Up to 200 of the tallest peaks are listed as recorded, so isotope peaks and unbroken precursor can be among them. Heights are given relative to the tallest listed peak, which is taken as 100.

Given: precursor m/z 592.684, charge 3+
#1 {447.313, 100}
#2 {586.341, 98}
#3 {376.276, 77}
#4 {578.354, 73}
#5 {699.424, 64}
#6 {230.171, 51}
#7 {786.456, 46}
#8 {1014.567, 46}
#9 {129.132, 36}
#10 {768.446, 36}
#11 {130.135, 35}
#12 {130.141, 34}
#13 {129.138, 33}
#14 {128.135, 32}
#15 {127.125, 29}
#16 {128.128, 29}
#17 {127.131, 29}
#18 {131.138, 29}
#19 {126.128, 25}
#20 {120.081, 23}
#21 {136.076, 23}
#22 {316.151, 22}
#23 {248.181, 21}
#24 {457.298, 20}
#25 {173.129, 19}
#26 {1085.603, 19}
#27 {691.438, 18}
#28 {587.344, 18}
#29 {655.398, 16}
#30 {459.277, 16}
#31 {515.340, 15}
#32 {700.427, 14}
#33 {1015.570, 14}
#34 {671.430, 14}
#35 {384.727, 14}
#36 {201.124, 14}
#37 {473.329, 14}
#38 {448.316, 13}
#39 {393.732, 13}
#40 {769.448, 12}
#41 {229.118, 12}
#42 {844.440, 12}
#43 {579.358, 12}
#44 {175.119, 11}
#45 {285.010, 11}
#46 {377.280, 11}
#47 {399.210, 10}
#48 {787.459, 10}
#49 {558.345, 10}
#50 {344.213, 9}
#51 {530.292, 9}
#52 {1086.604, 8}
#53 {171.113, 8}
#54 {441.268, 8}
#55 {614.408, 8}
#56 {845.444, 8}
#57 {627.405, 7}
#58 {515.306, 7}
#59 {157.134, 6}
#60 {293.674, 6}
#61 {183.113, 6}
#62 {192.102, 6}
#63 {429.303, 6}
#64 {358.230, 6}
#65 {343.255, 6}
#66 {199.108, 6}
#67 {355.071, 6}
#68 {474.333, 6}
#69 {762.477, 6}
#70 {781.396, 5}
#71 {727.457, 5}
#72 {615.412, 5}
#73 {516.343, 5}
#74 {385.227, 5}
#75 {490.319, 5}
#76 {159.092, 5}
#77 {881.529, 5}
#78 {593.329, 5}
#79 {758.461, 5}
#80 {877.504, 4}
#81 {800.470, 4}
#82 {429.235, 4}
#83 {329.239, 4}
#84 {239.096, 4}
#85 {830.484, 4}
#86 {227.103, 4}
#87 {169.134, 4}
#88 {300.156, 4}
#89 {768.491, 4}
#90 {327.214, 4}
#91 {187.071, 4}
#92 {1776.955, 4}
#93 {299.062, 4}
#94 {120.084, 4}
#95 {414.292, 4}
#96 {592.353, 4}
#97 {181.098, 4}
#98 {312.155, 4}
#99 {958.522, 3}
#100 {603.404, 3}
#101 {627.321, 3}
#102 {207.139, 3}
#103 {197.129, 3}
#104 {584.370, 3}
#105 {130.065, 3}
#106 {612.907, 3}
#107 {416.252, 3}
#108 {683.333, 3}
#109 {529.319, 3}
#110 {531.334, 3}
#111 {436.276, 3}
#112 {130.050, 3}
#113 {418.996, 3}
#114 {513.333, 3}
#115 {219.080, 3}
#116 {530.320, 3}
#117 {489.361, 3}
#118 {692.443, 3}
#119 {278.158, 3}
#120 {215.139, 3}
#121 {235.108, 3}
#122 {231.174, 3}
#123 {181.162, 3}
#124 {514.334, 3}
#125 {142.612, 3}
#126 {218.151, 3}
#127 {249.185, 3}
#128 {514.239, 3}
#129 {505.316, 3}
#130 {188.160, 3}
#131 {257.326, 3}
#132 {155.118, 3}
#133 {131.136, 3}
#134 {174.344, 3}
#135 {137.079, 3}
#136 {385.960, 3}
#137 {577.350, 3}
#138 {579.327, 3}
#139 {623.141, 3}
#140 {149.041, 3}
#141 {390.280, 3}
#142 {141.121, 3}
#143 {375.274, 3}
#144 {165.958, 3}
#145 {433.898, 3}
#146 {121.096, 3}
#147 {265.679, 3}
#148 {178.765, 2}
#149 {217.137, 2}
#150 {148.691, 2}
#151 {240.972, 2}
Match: [TMT6plex]-NLEISIDALMAK[TMT6plex]
Est. probability: 99%
Molecular formula: C73[13C]8H140N16[15N]2O23S
Intensity explained: 69%
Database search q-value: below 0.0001
Order not fixed by the main ion series: none
Peak assignments:
126.128 reporter
127.125 reporter
127.131 reporter
128.128 reporter
128.135 reporter
129.132 reporter
129.138 reporter
130.135 reporter
130.141 reporter
131.136 reporter
131.138 reporter
173.129 int(IS-CO)
183.113 int(IS-H2O)
187.071 int(DA)
201.124 int(IS)
229.118 int(ID)
230.171 whole tag
231.174 whole tag iso1
300.156 int(IDA)
316.151 int(SID)
344.213 b1
376.276 y1
377.280 y1 iso1
429.235 int(ISID)
429.303 a2
447.313 y2
448.316 y2 iso1
457.298 b2
558.345 a3
578.354 y3
579.358 y3 iso1
586.341 b3
587.344 b3 iso1
671.430 a4
691.438 y4
692.443 y4 iso1
699.424 b4
700.427 b4 iso1
758.461 a5
762.477 y5
768.446 b5-H2O
769.448 b5-H2O iso1
786.456 b5
787.459 b5 iso1
877.504 y6
881.529 b6-H2O
1014.567 b7
1015.570 b7 iso1
1085.603 b8
1086.604 b8 iso1

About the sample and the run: Sample origin: Mus musculus. Sample details: material: spinal cord, Triton X-100 insoluble fraction; extract: 0.5% Triton X-100 insoluble fraction. Proteolysis was carried out with trypsin. Source instrument: Orbitrap Fusion Lumos.